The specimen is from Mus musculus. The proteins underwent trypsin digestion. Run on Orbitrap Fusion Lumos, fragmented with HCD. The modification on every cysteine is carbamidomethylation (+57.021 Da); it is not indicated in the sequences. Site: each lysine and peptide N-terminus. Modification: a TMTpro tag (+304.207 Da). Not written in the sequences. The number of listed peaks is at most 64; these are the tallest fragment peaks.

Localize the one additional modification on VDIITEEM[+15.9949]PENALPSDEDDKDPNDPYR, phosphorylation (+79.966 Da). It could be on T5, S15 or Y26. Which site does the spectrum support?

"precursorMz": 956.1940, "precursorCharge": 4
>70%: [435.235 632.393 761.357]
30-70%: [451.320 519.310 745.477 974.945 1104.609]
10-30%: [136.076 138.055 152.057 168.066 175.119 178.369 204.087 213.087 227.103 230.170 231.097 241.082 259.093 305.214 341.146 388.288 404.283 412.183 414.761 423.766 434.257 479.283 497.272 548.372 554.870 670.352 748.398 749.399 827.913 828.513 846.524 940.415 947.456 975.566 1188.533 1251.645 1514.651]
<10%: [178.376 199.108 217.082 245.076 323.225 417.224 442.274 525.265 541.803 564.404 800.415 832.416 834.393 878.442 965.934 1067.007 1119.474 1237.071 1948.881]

Fits S15, not T5: b5 at 846.524, b6 at 975.566 and b7 at 1104.609. y3 at 435.235, y6 at 761.357 and y11^2 at 834.393: consistent with S15, not with Y26. It sits on S15: VDIITEEM[+15.9949]PENALPS[+79.9663]DEDDKDPNDPYR.

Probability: 0.99
Identified fragments:
175.119 → y1
435.235 → y3
761.357 → y6
834.393 → y11^2
404.283 → b1
519.310 → b2
632.393 → b3
745.477 → b4
846.524 → b5
975.566 → b6
1104.609 → b7
1251.645 → b8
417.224 → y3-H2O
1948.881 → y14-H3PO4
974.945 → y14-H3PO4^2
1067.007 → y16-H3PO4^2
1237.071 → y19-H3PO4^2
828.513 → b5-H2O
199.108 → internal PE-CO
213.087 → internal DP
217.082 → internal DE-CO
227.103 → internal PE
231.097 → internal TE
241.082 → internal EE-H2O
245.076 → internal DE
259.093 → internal EE
341.146 → internal PEN
412.183 → internal PENA
525.265 → internal PENAL
136.076 → imm Y
305.214 → tag ion